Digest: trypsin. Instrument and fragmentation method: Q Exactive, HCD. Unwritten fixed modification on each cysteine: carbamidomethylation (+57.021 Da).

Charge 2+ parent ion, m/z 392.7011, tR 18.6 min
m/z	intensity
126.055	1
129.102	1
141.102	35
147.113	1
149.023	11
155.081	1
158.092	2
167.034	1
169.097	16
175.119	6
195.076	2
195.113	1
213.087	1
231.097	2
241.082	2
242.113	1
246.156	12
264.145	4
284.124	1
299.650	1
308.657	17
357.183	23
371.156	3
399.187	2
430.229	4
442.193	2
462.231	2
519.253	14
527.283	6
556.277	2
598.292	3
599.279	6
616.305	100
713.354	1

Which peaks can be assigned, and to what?
175.119 = y1 +R | 246.156 = y2 +A | 462.231 = y4 +SE | 519.253 = y5 +G | 616.305 = y6 +P | 308.657 = y6^2+ | 713.354 = y7 +P | 357.183 = y7^2+ | 169.097 = b2 +AP | 158.092 = y1-NH3 | 598.292 = y6-H2O | 599.279 = y6-NH3 | 299.650 = y6-H2O^2+ | 141.102 = a2 | 155.081 = PG internal | 195.113 = PP internal | 242.113 = PGS internal | 371.156 = PGSE internal | 442.193 = PGSEA internal

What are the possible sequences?
APPGSEAR
P(correct): 99%

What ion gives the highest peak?
m/z 616.305 is assigned as y6, that is, the last 6 residues (PGSEAR), charge 1+.

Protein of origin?
Protein-S-isoprenylcysteine O-methyltransferase (ICMT, O60725), residues 8 to 15.

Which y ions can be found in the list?
y1, y2, y4, y5, y6 and y7.